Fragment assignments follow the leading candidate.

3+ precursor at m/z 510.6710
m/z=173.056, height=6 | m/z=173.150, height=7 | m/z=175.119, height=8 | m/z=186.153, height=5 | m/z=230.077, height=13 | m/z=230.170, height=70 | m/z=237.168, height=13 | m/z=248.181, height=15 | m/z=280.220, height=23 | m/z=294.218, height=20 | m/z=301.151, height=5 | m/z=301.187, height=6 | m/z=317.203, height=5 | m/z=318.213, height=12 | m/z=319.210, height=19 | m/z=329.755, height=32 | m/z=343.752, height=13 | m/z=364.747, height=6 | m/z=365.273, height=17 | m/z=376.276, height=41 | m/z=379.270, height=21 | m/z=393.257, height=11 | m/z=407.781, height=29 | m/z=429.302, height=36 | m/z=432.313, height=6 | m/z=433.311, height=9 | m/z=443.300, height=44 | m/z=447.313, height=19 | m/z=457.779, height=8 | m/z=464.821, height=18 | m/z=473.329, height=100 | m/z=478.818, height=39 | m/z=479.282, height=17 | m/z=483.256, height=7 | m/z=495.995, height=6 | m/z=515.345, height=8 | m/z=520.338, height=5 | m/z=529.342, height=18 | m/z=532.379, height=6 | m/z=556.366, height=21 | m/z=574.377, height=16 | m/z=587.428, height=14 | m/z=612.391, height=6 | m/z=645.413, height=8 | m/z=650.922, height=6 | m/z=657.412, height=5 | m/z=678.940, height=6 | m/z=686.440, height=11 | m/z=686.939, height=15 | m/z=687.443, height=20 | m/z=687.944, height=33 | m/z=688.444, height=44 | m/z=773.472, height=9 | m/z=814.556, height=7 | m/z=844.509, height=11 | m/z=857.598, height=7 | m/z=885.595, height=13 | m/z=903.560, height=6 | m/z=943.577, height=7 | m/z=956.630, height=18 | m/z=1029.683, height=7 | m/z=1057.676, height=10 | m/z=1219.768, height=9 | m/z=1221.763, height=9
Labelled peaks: tag ion (230.17) | y2++ (237.17) | b1++ (294.22) | internal-GAAT (301.15) | b2++ (343.75) | y1 (376.28) | b3++ (379.27) | b4++ (407.78) | b5++ (443.30) | y2 (473.33) | b6++ (478.82) | b7-H2O++ (520.34) | b7++ (529.34) | y3-H2O (556.37) | y3 (574.38) | b1 (587.43) | y4 (645.41) | y6 (773.47) | b4 (814.56) | y7 (844.51) | a5 (857.60) | b5 (885.60) | y8 (943.58) | b6 (956.63) | a7 (1029.68) | b7 (1057.68)
Putative peptide: [+229.1629]-K[+229.1629]VAGAATPK[+229.1629] (confident, 99%)
Formula: C61[13C]12H127N14[15N]3O17; Mass error: +0.1 ppm; Intensity explained: 53%; Backbone bonds with an ion: 8 of 8; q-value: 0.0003; Precursor neutral mass: 1528.991 Da

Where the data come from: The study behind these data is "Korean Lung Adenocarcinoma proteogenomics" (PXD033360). The material is from Homo sapiens. Sample details: material: lung tissue; clinical group: never-smoker lung adenocarcinoma without EGFR or ALK alteration; extract: tryptic peptides, high-pH reversed-phase fraction, global proteome; fraction: 23. Peptides were generated by digestion with trypsin. MS instrument: Q Exactive | fragmentation: HCD.